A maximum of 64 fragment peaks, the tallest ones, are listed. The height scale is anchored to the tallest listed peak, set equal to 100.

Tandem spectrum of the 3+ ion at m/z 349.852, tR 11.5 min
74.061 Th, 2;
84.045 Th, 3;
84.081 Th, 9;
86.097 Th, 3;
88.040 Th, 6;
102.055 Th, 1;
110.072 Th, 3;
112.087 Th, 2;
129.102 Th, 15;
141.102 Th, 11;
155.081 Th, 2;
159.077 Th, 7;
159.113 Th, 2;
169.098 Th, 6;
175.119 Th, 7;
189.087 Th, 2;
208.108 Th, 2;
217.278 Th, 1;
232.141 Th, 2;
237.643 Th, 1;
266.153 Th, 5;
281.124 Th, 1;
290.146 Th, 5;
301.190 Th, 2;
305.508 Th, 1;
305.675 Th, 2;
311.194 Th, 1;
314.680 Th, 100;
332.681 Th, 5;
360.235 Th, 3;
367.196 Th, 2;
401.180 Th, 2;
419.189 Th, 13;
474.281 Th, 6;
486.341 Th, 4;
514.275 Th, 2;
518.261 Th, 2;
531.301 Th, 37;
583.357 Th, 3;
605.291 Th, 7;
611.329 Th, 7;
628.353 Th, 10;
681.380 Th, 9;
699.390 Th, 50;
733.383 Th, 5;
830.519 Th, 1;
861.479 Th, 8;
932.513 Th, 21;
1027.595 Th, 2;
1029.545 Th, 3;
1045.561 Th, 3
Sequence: DAKKSVEDR
How sure: very strong, 99%
Explained intensity: 24% | Backbone bonds with an ion: 8 of 8 | Neutral mass: 1046.534 Da | Stretches of unproven order: none
Identified fragments: {"84.045": "immonium E-18", "84.081": "immonium K-17", "88.040": "a1", "102.055": "immonium E", "112.087": "immonium R-17", "159.077": "a2", "175.119": "y1", "290.146": "y2", "367.196": "y6^2", "401.180": "y3-18", "419.189": "y3", "518.261": "y4", "605.291": "y5", "733.383": "y6", "861.479": "y7", "932.513": "y8"}

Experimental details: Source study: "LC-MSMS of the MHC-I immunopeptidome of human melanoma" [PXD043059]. Organism: Homo sapiens. The sample: extract: MHC class I immunoprecipitated peptides. The experiment did not involve protease digestion of the sample. Acquisition instrument: orbitrap.